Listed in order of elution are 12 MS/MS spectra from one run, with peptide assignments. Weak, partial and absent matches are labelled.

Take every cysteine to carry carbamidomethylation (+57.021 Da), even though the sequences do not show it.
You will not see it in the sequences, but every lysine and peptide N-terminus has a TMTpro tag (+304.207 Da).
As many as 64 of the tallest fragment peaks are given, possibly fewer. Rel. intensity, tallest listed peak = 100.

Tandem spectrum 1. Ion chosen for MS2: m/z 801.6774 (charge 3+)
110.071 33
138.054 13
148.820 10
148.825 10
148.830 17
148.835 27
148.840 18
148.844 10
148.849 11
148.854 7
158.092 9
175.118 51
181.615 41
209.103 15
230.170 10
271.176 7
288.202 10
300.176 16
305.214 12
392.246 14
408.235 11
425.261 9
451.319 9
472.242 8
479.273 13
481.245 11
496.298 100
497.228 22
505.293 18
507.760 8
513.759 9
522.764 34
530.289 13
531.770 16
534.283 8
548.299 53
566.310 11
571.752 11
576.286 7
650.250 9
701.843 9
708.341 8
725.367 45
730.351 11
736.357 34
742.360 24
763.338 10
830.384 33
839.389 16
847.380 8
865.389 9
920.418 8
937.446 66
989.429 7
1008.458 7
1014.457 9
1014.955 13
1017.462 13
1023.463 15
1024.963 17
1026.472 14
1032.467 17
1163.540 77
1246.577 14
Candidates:
- SSS(ph)PCRT(ph)PEPDNDAHLR (0.95)
Calculated mass: 2402.0048 Da | Share of listed intensity explained: 52% | Bond coverage: 9 of 16 | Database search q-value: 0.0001 | From protein: Ubiquitin carboxyl-terminal hydrolase 20 (USP20, Q9Y2K6) | Precursor neutral mass: 2402.010 Da | Residues the ladder does not order: S3-T7, P8-E9, P10-D11, N12-D13
Fragment assignments:
110.071,immonium H
158.092,y1-NH3
175.118,y1
209.103,internal AH
271.176,y2-NH3
288.202,y2
305.214,tag ion
392.246,b1
408.235,y3-NH3
425.261,y3
479.273,b2
481.245,b6-H3PO4^2
496.298,y4
548.299,b3-H3PO4
571.752,b7-H3PO4^2
650.250,internal PDNDAH
701.843,y12-H3PO4^2
708.341,y6-NH3
725.367,y6
830.384,y14-H3PO4^2
920.418,y8-NH3
937.446,y8
1163.540,y10
1246.577,y11-H3PO4

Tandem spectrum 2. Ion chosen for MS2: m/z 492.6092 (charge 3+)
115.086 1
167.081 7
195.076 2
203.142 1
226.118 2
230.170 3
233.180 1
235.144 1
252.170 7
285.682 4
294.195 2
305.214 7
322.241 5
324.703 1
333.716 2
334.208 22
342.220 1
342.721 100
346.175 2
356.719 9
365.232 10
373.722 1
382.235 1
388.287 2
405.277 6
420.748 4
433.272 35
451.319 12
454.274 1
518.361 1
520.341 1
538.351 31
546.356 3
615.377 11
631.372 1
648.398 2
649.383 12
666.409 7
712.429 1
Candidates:
- QLS(ph)PQSK (0.99)
Calculated mass: 1474.8042 Da | Share of listed intensity explained: 41% | Bond coverage: 6 of 6 | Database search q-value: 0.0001 | From protein: Zinc finger CCCH domain-containing protein 18 (ZC3H18, Q86VM9) | Precursor neutral mass: 1474.806 Da | Residues the ladder does not order: none
Fragment assignments:
305.214,tag ion
324.703,y3-H2O^2
373.722,y4-NH3^2
382.235,y4^2
405.277,a1
433.272,b1
451.319,y1
518.361,a2
520.341,y2-H2O
538.351,y2
546.356,b2
615.377,b3-H3PO4
648.398,y3-H2O
649.383,y3-NH3
666.409,y3
712.429,b4-H3PO4

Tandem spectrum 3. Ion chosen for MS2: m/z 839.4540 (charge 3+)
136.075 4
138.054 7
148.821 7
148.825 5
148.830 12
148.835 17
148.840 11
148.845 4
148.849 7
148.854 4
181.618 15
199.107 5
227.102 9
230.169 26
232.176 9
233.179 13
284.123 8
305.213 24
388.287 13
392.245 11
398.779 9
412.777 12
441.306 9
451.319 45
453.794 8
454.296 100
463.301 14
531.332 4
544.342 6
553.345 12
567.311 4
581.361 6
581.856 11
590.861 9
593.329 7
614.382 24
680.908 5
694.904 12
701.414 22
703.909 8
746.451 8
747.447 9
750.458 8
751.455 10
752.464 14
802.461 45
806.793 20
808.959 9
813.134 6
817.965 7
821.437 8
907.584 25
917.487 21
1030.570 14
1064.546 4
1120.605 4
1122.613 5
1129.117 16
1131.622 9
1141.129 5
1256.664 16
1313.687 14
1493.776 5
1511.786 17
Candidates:
- SKT(ph)PTGPELDTSYK (0.95)
Calculated mass: 2515.3393 Da | Share of listed intensity explained: 59% | Bond coverage: 11 of 13 | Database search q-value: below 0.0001 | From protein: Nesprin-1 (SYNE1, Q8NF91) | Precursor neutral mass: 2515.340 Da | Residues the ladder does not order: P4-T5, P7-E8
Fragment assignments:
136.075,immonium Y
199.107,internal PT
227.102,internal PE
284.123,internal GPE
305.213,tag ion
392.245,b1
412.777,b2^2
451.319,y1
454.296,b3-H3PO4^2
553.345,b5-H3PO4^2
581.856,b6-H3PO4^2
593.329,b5-H2O^2
614.382,y2
694.904,b8-H3PO4^2
701.414,y3
802.461,y4
806.793,p-H3PO4^3
808.959,b10-H3PO4^2
907.584,b3-H3PO4
917.487,y5
1030.570,y6
1256.664,y8
1313.687,y9
1493.776,y11-H2O
1511.786,y11

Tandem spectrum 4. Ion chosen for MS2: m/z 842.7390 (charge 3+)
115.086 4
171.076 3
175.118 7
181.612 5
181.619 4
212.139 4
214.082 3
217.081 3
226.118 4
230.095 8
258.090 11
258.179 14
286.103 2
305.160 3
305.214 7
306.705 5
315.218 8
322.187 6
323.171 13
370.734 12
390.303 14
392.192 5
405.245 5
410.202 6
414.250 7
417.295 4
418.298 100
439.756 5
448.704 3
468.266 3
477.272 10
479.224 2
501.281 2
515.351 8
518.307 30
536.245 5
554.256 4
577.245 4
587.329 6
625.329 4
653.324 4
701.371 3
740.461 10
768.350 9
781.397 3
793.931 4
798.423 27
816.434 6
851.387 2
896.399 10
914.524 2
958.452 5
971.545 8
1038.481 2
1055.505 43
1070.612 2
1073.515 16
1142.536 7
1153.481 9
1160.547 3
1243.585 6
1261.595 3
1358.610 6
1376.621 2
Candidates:
- LPPQSSGVDTSPCPNS(ph)PVFR (0.99)
Calculated mass: 2525.1946 Da | Share of listed intensity explained: 69% | Bond coverage: 11 of 19 | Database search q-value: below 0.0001 | From protein: Breast cancer anti-estrogen resistance protein 3 (BCAR3, O75815) | Precursor neutral mass: 2525.195 Da | Residues the ladder does not order: P3-Q4, D9-S11, P12-C13, P14-S16, P17-V18
Fragment assignments:
175.118,y1
217.081,internal DT
226.118,internal PQ
230.095,internal PC-CO
258.090,internal PC
305.160,y2-NH3
305.214,tag ion
322.187,y2
323.171,internal PPQ
390.303,a1
410.202,internal PPQS
418.298,b1
448.704,y7^2
501.281,y4-NH3
515.351,b2
518.307,y4
554.256,internal PPQSSG
577.245,y9^2
587.329,y5-H3PO4
701.371,y6-H3PO4
740.461,b4
798.423,y7-H3PO4
896.399,y7
914.524,b6
958.452,y8-H3PO4
971.545,b7
1055.505,y9-H3PO4
1070.612,b8
1142.536,y10-H3PO4
1153.481,y9
1243.585,y11-H3PO4
1358.610,y12-H3PO4

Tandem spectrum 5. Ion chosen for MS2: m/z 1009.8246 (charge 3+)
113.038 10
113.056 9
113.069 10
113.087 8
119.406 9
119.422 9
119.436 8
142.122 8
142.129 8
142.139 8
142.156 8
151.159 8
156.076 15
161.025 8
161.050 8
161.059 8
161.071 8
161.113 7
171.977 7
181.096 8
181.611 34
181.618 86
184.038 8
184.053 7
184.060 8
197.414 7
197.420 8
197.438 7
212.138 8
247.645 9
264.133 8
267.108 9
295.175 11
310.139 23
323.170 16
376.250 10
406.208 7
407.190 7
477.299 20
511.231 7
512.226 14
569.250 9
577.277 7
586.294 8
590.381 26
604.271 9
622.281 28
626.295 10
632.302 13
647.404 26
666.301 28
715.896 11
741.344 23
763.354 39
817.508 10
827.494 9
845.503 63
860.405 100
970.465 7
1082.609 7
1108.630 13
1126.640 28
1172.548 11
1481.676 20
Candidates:
- ATLGPTPTT(ph)PPQPPDPSQPPPGPMQH (0.65)
- ATLGPTPT(ph)TPPQPPDPSQPPPGPMQH (0.30)
The doubt is over which residue is modified.
From protein: E3 ubiquitin-protein ligase PPP1R11 (PPP1R11, O60927) | Precursor neutral mass: 3026.452 Da
Fragment assignments (first sequence):
156.076,y1
267.108,y2-NH3
310.139,internal PPD
323.170,internal PPQ
376.250,b1
407.190,internal PPDP
477.299,b2
511.231,internal PGPMQ
512.226,y4
569.250,y5
577.277,internal PPPGPM
590.381,b3
622.281,internal PPDPSQ
632.302,internal PPQPPD
647.404,b4
666.301,y6
741.344,y14^2
763.354,y7
817.508,a6
827.494,b6-H2O
845.503,b6
860.405,y8
1126.640,b9-H3PO4
1172.548,y11
1481.676,y14

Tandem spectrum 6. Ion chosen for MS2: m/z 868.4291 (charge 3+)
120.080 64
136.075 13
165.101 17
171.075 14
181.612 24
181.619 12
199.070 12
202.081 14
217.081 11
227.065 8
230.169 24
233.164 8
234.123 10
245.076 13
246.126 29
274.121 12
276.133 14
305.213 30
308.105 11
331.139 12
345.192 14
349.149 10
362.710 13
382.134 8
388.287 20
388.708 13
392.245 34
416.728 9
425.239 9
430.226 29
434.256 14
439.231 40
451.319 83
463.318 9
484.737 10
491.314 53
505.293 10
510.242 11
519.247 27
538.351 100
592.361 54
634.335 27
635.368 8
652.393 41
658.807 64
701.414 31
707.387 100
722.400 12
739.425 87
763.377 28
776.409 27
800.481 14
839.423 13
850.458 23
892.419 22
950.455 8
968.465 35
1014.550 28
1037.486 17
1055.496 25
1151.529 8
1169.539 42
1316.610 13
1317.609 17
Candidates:
- SVTDCTSNFCLFQSNSK (0.99)
Calculated mass: 2602.2653 Da | Share of listed intensity explained: 64% | Bond coverage: 13 of 16 | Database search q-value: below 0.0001 | From protein: Serotransferrin (TF, Q29443) | Precursor neutral mass: 2602.265 Da | Residues the ladder does not order: C5-T6, C10-L11, F12-Q13
Fragment assignments:
120.080,immonium F
199.070,internal TD-H2O
202.081,internal SN
217.081,internal TD
246.126,internal CL-CO
274.121,internal CL
276.133,internal FQ
305.213,tag ion
308.105,internal FC
331.139,internal SNF-H2O
349.149,internal SNF
392.245,b1
425.239,y5-H2O^2
451.319,y1
463.318,a2
491.314,b2
538.351,y2
592.361,b3
635.368,y3-NH3
652.393,y3
707.387,b4
722.400,y4-NH3
739.425,y4
850.458,y5-NH3
950.455,b6-H2O
968.465,b6
1014.550,y6
1037.486,b7-H2O
1055.496,b7
1151.529,b8-H2O
1169.539,b8
1316.610,b9
1317.609,b9 isotope

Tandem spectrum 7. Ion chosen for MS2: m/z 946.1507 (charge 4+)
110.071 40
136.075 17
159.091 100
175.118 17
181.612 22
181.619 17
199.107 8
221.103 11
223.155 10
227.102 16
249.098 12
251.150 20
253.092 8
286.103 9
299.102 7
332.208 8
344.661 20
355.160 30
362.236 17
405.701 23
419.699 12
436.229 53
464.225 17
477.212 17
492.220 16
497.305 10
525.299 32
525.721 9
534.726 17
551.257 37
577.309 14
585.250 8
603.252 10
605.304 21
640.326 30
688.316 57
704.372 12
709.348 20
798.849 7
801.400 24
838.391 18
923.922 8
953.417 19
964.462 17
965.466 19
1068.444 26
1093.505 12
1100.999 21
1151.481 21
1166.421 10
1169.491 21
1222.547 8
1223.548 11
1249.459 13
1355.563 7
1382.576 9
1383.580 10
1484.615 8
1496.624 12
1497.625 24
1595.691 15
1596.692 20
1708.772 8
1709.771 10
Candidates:
- GYDS(ph)EDDTWEPEQHLVNCEEYIHDFNR (0.99)
Calculated mass: 3780.5637 Da | Share of listed intensity explained: 75% | Bond coverage: 16 of 26 | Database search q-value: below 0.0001 | From protein: Chromodomain Y-like protein (CDYL, Q9Y232) | Precursor neutral mass: 3780.574 Da | Residues the ladder does not order: S4-D7, T8-H14, F25-N26
Fragment assignments:
110.071,immonium H
136.075,immonium Y
159.091,immonium W
175.118,y1
199.107,internal EP-CO
223.155,internal HL-CO
227.102,internal EP
251.150,internal HL
253.092,internal HD
344.661,y5^2
355.160,internal PEQ
362.236,b1
436.229,y3
492.220,internal PEQH
497.305,a2
525.299,b2
551.257,y4
605.304,internal PEQHL
640.326,b3
688.316,y5
704.372,internal PEQHLV
709.348,b4-H3PO4
801.400,y6
838.391,b5-H3PO4
953.417,b6-H3PO4
964.462,y7
965.466,y7 isotope
1068.444,b7-H3PO4
1093.505,y8
1166.421,b7
1169.491,b8-H3PO4
1222.547,y9
1223.548,y9 isotope
1249.459,b8-H2O
1355.563,b9-H3PO4
1382.576,y10
1383.580,y10 isotope
1484.615,b10-H3PO4
1496.624,y11
1595.691,y12
1596.692,y12 isotope
1708.772,y13
1709.771,y13 isotope

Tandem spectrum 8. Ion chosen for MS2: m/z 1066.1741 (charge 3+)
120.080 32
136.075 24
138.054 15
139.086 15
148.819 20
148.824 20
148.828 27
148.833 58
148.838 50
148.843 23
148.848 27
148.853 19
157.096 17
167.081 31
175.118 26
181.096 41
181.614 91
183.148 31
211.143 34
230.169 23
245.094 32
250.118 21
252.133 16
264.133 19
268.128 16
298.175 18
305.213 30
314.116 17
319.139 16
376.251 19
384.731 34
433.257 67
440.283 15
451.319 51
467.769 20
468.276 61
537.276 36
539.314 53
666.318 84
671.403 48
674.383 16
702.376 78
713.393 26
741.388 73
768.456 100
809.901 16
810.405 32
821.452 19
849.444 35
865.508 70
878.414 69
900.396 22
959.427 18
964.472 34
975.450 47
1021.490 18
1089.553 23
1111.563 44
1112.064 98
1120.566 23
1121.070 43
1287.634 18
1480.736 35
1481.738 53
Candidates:
- YAYFNGCSSPTAPLSPM(ox)S(ph)PPGYK (0.35)
- YAYFNGCSSPTAPLS(ph)PM(ox)SPPGYK (0.25)
- YAYFNGCSS(ph)PTAPLSPM(ox)SPPGYK (0.20)
- YAYFNGCS(ph)SPTAPLSPM(ox)SPPGYK (0.05)
The doubt is over which residue is modified.
From protein: Gap junction alpha-1 protein (GJA1, P17302) | Precursor neutral mass: 3195.500 Da
Fragment assignments (first sequence):
120.080,immonium F
136.075,immonium Y
252.133,internal PPG
298.175,internal PLS
305.213,tag ion
319.139,internal FNG
384.731,y4^2
433.257,y5^2
440.283,a1
451.319,y1
467.769,y6-H3PO4^2
468.276,b1
539.314,b2
671.403,y3
674.383,a3
702.376,b3
768.456,y4
821.452,a4
849.444,b4
865.508,y5

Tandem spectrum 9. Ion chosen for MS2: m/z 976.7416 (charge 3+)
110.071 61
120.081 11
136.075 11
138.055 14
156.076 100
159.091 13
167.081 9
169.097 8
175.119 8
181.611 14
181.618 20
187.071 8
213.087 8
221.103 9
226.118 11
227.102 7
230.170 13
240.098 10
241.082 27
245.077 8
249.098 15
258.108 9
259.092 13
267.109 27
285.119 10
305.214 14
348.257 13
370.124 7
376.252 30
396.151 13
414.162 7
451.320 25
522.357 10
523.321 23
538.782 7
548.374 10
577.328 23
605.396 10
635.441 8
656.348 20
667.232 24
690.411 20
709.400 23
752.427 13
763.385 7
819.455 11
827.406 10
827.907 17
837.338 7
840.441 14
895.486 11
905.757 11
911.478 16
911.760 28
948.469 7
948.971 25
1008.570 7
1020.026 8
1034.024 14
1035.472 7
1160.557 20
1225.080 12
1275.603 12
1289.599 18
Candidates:
- AFWMAIGGDRDEIEGLS(ph)S(ph)DEEH (0.90)
Calculated mass: 2927.2047 Da | Share of listed intensity explained: 41% | Bond coverage: 10 of 21 | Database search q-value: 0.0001 | From protein: Alpha- and gamma-adaptin-binding protein p34 (AAGAB, Q6PD74) | Precursor neutral mass: 2927.203 Da | Residues the ladder does not order: I6-E12, I13-E14, G15-D19
Fragment assignments:
110.071,immonium H
120.081,immonium F
156.076,y1
159.091,immonium W
267.109,y2-H2O
285.119,y2
305.214,tag ion
348.257,a1
376.252,b1
396.151,y3-H2O
414.162,y3
523.321,b2
709.400,b3
827.406,b12^2
827.907,b12^2 isotope
840.441,b4
911.478,b5
948.469,b14^2

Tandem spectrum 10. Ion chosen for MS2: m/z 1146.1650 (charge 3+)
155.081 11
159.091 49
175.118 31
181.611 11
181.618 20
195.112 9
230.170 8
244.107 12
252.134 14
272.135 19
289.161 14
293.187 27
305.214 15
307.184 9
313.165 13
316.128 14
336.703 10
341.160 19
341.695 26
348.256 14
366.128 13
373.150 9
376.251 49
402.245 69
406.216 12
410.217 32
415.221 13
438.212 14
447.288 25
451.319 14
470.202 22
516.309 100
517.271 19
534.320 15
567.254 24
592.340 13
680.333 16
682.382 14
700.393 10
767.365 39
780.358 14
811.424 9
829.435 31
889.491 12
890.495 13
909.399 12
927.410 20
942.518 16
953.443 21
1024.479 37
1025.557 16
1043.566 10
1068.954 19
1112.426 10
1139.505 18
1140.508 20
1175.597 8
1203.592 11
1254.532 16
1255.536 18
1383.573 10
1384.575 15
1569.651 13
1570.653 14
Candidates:
- AAS(ph)PSELTCPPGWEWEDDAWSYDINR (0.98)
Calculated mass: 3435.4716 Da | Share of listed intensity explained: 74% | Bond coverage: 15 of 25 | From protein: Myoferlin (MYOF, Q9NZM1) | Precursor neutral mass: 3435.473 Da | Residues the ladder does not order: S3-E6, L7-E14
Fragment assignments:
155.081,internal PG
159.091,immonium W
175.118,y1
195.112,internal PP
244.107,internal GW
252.134,internal PPG
272.135,y2-NH3
289.161,y2
305.214,tag ion
316.128,internal WE
341.160,internal PGW
348.256,a1
366.128,internal SYD
373.150,internal GWE
376.251,b1
402.245,y3
438.212,internal PPGW
447.288,b2
470.202,internal PGWE
516.309,b3-H3PO4
517.271,y4
567.254,internal PPGWE
680.333,y5
700.393,b5-H3PO4
767.365,y6
780.358,b5-H2O
829.435,b6-H3PO4
909.399,b6-H2O
927.410,b6
942.518,b7-H3PO4
953.443,y7
1024.479,y8
1043.566,b8-H3PO4
1139.505,y9
1140.508,y9 isotope
1203.592,b9-H3PO4
1254.532,y10
1255.536,y20^2
1383.573,y11
1384.575,y11 isotope
1569.651,y12
1570.653,y12 isotope

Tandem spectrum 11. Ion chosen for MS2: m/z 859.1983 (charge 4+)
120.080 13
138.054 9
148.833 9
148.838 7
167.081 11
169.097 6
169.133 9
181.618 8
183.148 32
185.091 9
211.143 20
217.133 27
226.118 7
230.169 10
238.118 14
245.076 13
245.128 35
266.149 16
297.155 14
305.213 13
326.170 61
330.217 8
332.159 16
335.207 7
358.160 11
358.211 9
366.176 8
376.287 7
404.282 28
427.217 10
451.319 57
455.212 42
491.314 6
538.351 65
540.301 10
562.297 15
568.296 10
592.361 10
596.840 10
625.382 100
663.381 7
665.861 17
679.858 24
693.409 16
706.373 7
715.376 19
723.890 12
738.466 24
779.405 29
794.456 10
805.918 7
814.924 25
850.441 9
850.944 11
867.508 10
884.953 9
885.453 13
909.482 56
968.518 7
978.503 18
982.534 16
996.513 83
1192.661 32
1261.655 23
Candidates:
- VSTTTDSPVS(ph)PAQAASPFIPLDELSSK (0.98)
Calculated mass: 3432.7562 Da | Share of listed intensity explained: 71% | Bond coverage: 14 of 26 | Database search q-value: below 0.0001 | From protein: PPP2R1A-PPP2R2A-interacting phosphatase regulator 1 (PABIR1, Q96E09) | Precursor neutral mass: 3432.764 Da | Residues the ladder does not order: P8-I19, P20-L21
Fragment assignments:
120.080,immonium F
167.081,internal SP-H2O
169.097,internal PA
183.148,internal IP-CO
185.091,internal SP
211.143,internal IP
217.133,internal PF-CO
245.076,internal DE
245.128,internal PF
297.155,internal PAQ
305.213,tag ion
326.170,internal PLD
332.159,internal SPF
358.160,internal LDE
358.211,internal PFI
376.287,a1
404.282,b1
451.319,y1
455.212,internal PLDE
491.314,b2
538.351,y2
568.296,internal PLDEL
592.361,b3
596.840,y8^2
625.382,y3
693.409,b4
738.466,y4
794.456,b5
867.508,y5
909.482,b6
968.518,a7
978.503,b7-H2O
982.534,y6
996.513,b7
1261.655,b10-H3PO4

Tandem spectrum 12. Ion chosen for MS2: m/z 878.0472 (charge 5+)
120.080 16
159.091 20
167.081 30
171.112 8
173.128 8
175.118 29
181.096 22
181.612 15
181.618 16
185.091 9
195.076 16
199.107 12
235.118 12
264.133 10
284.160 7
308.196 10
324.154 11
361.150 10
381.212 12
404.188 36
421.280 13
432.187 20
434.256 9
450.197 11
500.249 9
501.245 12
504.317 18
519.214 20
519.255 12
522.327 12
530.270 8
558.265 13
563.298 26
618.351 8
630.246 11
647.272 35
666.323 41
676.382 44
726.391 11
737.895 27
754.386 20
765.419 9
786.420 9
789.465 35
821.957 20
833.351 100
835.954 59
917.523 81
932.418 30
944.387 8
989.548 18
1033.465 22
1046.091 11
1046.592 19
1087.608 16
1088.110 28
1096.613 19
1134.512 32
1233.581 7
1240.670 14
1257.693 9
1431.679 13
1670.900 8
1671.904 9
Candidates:
- EEILQPPEPHPVPPILTPS(ph)PPSAFPTVTTVWQDNDR (0.70)
- EEILQPPEPHPVPPILTPSPPS(ph)AFPTVTTVWQDNDR (0.20)
- EEILQPPEPHPVPPILT(ph)PSPPSAFPTVTTVWQDNDR (0.10)
The doubt is over which residue is modified.
From protein: Tyrosine-protein phosphatase non-receptor type 12 (PTPN12, Q05209) | Precursor neutral mass: 4385.200 Da
Fragment assignments (first sequence):
120.080,immonium F
159.091,immonium W
167.081,internal PS-H2O
171.112,internal TP-CO
175.118,y1
181.096,internal TP-H2O
185.091,internal PS
199.107,internal TP
235.118,internal PH
308.196,internal PPI
324.154,internal PPE
404.188,y3
421.280,internal PPIL
434.256,b1
500.249,internal PPSAF
504.317,internal PVPPI
519.214,y4
522.327,internal PPILT
558.265,internal PPEPH
563.298,b2
630.246,y5-NH3
647.272,y5
676.382,b3
737.895,b10^2
786.420,b11^2
789.465,b4
833.351,y6
835.954,b12^2
917.523,b5
932.418,y7
989.548,b15^2
1033.465,y8
1046.091,b16^2
1046.592,b16^2 isotope
1087.608,b17-H2O^2
1088.110,b17-NH3^2
1096.613,b17^2
1134.512,y9
1233.581,y10
1240.670,b8
1431.679,y12
1670.900,b12
1671.904,b12 isotope

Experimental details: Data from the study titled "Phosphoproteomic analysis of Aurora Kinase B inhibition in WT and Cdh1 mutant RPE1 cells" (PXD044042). Sample species: Homo sapiens. Sample conditions: strain: RPE1; material: cells; tmt mix: wild type and Cdh1 mutant, barasertib and untreated. Protein digestion was performed with trypsin. How were the spectra acquired? On Orbitrap Eclipse, using HCD.